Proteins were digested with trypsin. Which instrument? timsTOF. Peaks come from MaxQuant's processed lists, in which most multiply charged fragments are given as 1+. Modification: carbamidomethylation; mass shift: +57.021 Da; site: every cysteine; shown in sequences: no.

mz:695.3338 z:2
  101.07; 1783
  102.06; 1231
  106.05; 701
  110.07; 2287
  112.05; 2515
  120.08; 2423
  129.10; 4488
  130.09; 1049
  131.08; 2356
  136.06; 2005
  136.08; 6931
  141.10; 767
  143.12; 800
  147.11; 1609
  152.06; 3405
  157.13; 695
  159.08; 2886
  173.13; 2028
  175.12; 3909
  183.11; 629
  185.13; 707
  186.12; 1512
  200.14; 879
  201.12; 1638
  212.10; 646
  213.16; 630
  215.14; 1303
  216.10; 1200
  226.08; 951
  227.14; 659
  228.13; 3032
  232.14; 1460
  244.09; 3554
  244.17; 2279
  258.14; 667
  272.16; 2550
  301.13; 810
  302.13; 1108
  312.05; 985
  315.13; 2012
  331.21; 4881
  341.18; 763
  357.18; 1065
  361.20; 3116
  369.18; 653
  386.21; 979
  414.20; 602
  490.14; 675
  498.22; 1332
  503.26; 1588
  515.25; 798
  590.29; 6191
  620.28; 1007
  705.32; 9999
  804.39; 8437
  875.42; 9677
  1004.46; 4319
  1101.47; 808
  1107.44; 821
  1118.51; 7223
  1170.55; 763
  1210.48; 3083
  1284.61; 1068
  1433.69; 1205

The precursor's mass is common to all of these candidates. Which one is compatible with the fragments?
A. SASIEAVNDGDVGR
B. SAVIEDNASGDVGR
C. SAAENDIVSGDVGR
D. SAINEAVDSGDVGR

Choice D (SAINEAVDSGDVGR).

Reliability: very strong
Interpreted peaks: 102.06 (imm E), 131.08 (a2+), 157.13 (internal AI-CO), 159.08 (b2+), 175.12 (y1+), 185.13 (internal AI), 200.14 (internal IN-CO), 216.10 (internal NE-CO), 226.08 (internal NE-H2O), 228.13 (internal IN), 232.14 (y2+), 244.09 (internal NE), 244.17 (a3+), 272.16 (b3+), 302.13 (internal VDS), 315.13 (internal NEA), 331.21 (y3+), 357.18 (internal INE), 369.18 (b4-NH3+), 386.21 (b4+), 414.20 (internal NEAV), 498.22 (b5-NH3+), 503.26 (y5+), 515.25 (b5+), 590.29 (y6+), 705.32 (y7+), 804.39 (y8+), 875.42 (y9+), 1004.46 (y10+), 1118.51 (y11+), 1284.61 (y13-H2O+)